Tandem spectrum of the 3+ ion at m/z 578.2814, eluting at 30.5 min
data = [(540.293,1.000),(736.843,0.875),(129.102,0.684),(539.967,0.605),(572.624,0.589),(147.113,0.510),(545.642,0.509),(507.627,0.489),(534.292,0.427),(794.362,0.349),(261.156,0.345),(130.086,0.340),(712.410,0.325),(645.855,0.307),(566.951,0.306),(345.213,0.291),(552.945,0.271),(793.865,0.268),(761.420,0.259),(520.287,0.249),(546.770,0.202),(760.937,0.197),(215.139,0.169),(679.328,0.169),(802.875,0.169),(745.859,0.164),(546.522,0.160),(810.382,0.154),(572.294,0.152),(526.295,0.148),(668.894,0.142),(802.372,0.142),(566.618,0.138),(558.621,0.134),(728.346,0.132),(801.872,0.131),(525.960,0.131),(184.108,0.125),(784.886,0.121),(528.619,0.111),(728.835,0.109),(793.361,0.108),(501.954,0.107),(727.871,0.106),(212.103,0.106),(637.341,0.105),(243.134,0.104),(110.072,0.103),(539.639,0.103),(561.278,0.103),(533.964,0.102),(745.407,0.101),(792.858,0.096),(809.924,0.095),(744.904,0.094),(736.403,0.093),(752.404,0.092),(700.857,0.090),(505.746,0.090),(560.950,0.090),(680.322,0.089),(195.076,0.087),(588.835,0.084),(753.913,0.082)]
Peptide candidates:
1) LEEEINRRMADDNK | 90%
PTMs: none | Chemical formula: C69H117N23O27S | Calculated monoisotopic mass: 1731.8210 Da | Error: +0.8 ppm | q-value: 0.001 | From protein: Receptor-type tyrosine-protein phosphatase alpha (Ptpra, P18052) | Protein's organism: Mus musculus | Precursor neutral mass: 1731.822 Da | Order taken from the database: E3-N6, R7-D11
What each peak is: 147.113: y1, 261.156: y2, 745.859: y12++, 810.382: y13++, 243.134: b2, 728.346: b6, 679.328: b11++, 736.843: b12++, 793.865: b13++, 129.102: y1-H2O, 130.086: y1-NH3, 215.139: a2, 794.362: b13++ M+1

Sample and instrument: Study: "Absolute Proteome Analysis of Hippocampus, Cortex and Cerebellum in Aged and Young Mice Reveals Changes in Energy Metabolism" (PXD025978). The sample material stems from Mus musculus. Experimental condition: strain: C57BL/10J; extract: SDS lysate, MED FASP LysC and trypsin digest. For digestion, trypsin was used. Instrument: Q Exactive HF; fragmentation: HCD.